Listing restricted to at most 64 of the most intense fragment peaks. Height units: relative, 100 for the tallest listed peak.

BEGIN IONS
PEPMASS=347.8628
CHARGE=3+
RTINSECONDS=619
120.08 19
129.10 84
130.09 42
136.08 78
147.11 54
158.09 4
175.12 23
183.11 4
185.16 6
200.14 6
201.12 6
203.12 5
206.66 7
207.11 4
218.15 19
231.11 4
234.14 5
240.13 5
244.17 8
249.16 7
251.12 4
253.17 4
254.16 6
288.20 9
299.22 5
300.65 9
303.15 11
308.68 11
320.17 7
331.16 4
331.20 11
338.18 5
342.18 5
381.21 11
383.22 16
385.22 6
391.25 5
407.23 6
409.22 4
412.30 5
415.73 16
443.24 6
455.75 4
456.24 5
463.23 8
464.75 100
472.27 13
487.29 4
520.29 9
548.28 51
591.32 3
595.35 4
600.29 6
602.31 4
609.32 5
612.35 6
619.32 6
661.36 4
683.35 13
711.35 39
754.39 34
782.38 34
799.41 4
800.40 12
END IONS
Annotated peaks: y1-H2O = 129.10, y1-NH3 = 130.09, Y immonium = 136.08, y1 = 147.11, y2-H2O = 200.14, y2-NH3 = 201.12, y2 = 218.15, a2 = 249.16, y3 = 381.21, y6^2 = 383.22, int RVE = 385.22, y7-H2O^2 = 455.75, y7-NH3^2 = 456.24, y7^2 = 464.75, int YRVE = 548.28, y5 = 609.32, b5 = 661.36
Best candidate: LYRVEYAK
Estimated confidence: secure
Modifications: none; Formula: C49H76N12O13; Mass error: +1.0 ppm; Explained intensity: 54%; Backbone bonds with an ion: 6 of 7; Protein: Poly [ADP-ribose] polymerase (Parp1, Q921K2); Protein positions: 8-15; Stretches of unproven order: V4-E5

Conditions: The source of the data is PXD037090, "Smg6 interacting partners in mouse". The biological source of the sample is Mus musculus. Sample details: material: chromatoid body from testis; genotype: Smg6 germ-cell conditional knockout (Ngn3-Cre); extract: DDX4 immunoprecipitation (chromatoid body isolation). Protein digestion was performed with trypsin. The spectra come from LTQ Orbitrap Elite, and fragmentation was by HCD.